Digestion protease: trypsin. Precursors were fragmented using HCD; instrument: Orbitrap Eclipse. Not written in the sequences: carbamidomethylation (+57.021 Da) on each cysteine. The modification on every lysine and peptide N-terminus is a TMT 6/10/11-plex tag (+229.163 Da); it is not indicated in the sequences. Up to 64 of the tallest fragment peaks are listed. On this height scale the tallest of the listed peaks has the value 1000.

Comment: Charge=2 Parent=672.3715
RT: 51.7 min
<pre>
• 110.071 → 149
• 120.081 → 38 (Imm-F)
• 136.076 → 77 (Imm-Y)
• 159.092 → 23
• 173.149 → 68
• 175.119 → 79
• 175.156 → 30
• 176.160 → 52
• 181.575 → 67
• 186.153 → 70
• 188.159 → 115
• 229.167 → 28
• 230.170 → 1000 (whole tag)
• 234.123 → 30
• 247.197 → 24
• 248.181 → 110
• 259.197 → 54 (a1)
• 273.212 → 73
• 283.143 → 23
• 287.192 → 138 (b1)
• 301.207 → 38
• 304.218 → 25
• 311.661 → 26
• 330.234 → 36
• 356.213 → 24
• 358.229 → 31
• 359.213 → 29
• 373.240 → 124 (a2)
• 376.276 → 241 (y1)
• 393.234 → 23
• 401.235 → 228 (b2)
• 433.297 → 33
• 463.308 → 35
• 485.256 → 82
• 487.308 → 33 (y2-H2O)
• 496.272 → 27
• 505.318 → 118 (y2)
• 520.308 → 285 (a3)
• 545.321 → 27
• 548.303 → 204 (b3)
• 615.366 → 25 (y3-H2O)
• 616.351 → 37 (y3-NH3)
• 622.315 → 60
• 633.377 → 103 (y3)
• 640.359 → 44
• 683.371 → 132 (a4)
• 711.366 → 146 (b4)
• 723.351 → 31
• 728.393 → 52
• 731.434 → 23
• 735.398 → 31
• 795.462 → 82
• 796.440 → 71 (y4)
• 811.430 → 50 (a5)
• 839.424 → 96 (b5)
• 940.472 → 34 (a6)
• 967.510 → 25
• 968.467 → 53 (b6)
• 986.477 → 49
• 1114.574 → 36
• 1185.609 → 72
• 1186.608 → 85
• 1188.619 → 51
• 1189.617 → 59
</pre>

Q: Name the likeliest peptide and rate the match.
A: GNFYQEK - 99%